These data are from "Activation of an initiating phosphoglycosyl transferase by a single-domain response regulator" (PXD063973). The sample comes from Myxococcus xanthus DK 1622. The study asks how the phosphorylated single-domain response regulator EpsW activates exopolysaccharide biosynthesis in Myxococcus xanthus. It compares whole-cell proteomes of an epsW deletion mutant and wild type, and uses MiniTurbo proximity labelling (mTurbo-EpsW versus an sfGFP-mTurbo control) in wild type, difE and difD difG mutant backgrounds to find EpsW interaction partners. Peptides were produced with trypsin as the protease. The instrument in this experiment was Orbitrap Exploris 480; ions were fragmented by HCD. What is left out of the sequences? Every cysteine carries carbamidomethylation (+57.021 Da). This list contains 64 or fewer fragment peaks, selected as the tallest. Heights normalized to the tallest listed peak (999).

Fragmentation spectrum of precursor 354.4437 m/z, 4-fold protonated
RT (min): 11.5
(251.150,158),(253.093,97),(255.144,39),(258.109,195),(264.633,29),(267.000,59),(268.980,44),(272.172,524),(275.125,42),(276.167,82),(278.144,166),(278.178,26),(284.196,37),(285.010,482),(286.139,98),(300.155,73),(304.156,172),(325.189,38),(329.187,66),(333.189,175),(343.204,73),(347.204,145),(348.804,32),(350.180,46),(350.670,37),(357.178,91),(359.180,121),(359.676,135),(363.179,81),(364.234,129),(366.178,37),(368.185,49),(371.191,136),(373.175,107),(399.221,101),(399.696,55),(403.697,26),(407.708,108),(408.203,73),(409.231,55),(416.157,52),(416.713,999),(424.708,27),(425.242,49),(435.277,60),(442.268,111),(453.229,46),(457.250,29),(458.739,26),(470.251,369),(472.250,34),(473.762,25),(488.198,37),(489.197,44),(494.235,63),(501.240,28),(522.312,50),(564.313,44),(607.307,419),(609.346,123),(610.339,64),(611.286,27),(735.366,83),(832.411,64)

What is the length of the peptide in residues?
Residue count: 13.

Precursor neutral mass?
1413.746 Da, the result of (m/z minus 1.00728) times 4.

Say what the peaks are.
276.167	y2
333.189	y3
470.251	y4
607.307	y5
304.156	y5(2+)
735.366	y6
368.185	y6(2+)
832.411	y7
416.713	y7(2+)
278.144	y7(3+)
284.196	b3
399.221	b4
359.180	y6-H2O(2+)
359.676	y6-NH3(2+)
407.708	y7-H2O(2+)
408.203	y7-NH3(2+)
258.109	ADA internal
275.125	HH internal
286.139	VAD internal
300.155	DAI internal
357.178	VADA internal
363.179	PQH internal
371.191	ADAI internal

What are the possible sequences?
LVADAIPQHHGTR 99%